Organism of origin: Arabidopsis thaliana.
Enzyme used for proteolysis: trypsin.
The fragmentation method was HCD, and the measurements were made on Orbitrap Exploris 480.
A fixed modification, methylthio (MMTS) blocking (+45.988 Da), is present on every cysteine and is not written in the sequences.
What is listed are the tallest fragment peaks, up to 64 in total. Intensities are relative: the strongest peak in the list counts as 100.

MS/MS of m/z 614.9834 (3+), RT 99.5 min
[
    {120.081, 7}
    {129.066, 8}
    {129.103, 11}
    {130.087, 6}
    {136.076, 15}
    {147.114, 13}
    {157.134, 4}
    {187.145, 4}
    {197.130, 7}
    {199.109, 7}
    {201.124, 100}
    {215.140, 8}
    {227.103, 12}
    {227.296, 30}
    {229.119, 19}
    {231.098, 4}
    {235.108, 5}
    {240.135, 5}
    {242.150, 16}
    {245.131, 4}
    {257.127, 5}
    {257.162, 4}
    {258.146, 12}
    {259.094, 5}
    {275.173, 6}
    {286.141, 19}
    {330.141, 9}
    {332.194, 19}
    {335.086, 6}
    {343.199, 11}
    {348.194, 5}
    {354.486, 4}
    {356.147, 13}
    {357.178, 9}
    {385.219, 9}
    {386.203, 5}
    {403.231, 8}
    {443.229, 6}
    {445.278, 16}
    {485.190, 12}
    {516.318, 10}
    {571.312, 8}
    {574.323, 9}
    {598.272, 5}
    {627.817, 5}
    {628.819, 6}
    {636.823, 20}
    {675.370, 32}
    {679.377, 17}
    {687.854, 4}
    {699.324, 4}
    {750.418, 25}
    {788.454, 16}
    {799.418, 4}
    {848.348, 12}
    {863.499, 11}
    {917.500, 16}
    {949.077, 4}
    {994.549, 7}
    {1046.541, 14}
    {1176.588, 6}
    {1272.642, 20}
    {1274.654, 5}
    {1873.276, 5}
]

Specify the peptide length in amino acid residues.
The peptide has 17 residues.

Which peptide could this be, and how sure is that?
DIGALTPEEELTELGQK
Confidence in the match: very high

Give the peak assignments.
147.114 -> y1 +K | 275.173 -> y2 +Q | 332.194 -> y3 +G | 445.278 -> y4 +L | 574.323 -> y5 +E | 675.370 -> y6 +T | 788.454 -> y7 +L | 917.500 -> y8 +E | 1046.541 -> y9 +E | 1272.642 -> y11 +PE | 636.823 -> y11^2+ | 229.119 -> b2 +DI | 286.141 -> b3 +G | 357.178 -> b4 +A | 571.312 -> b6 +LT | 129.103 -> y1-18 | 130.087 -> y1-17 | 257.162 -> y2-18 | 627.817 -> y11-18^2+ | 201.124 -> a2 | 258.146 -> a3 | 129.066 -> internal GA | 187.145 -> internal LT-28 | 197.130 -> internal LT-18 | 199.109 -> internal TP | 215.140 -> internal LT | 227.103 -> internal PE | 231.098 -> internal TE | 242.150 -> internal IGA | 259.094 -> internal EE | 343.199 -> internal GALT | 356.147 -> internal PEE | 485.190 -> internal PEEE | 598.272 -> internal PEEEL | 699.324 -> internal PEEELT

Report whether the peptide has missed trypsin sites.
There are none.

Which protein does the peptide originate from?
DExH-box ATP-dependent RNA helicase DExH2 (NIH, F4IDQ6), residues 765 to 781 (other genes whose proteins hold it: 3).

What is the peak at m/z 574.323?
The peak at m/z 574.323 belongs to y5, i.e. the last 5 residues (ELGQK), charge 1+.

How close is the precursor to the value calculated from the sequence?
The calculated m/z is 614.9826, so the error is +1.4 ppm.